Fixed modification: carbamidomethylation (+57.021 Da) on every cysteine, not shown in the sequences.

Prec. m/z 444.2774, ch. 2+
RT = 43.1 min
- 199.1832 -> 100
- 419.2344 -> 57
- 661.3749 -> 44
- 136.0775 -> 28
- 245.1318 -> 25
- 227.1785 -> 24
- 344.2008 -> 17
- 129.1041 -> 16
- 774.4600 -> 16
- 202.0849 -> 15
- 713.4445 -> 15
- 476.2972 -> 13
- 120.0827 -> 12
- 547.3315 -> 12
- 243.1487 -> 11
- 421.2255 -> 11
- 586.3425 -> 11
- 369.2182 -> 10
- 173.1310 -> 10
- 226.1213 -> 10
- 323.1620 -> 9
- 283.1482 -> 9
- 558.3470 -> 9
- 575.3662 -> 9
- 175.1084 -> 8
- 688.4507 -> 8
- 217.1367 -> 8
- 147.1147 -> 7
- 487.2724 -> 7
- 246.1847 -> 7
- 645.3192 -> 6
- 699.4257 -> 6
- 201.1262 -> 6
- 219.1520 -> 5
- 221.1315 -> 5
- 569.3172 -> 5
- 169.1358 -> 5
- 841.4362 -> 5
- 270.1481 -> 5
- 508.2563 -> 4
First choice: LLNKPFVG
ID confidence: firm, 99%
Could also be: -
Precursor mass error: +14.2 ppm
Bonds covered: 5 of 7
Precursor neutral mass: 886.540 Da
Peptide ends: one end was not made by the enzyme
Order taken from the database: P5-F6, V7-G8
Peaks accounted for: imm. F (120.0827) | y2 (175.1084) | a2 (199.1832) | internal-PF-CO (217.1367) | b2 (227.1785) | internal-NK (243.1487) | internal-PF (245.1318) | internal-PFV (344.2008) | y4 (419.2344) | internal-NKPF (487.2724) | y5 (547.3315) | y6 (661.3749) | b6 (713.4445) | y7 (774.4600)

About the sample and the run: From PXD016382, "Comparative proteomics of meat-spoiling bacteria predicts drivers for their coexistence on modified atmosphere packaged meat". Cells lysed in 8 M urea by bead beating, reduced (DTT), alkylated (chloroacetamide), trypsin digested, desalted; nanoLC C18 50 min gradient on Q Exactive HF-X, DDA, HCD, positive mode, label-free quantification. Sample conditions: material: bacterial cells; medium: meat simulation medium; time: exponential growth phase. enzyme=trypsin. MS2 spectra: HCD, acquired on Q Exactive HF-X.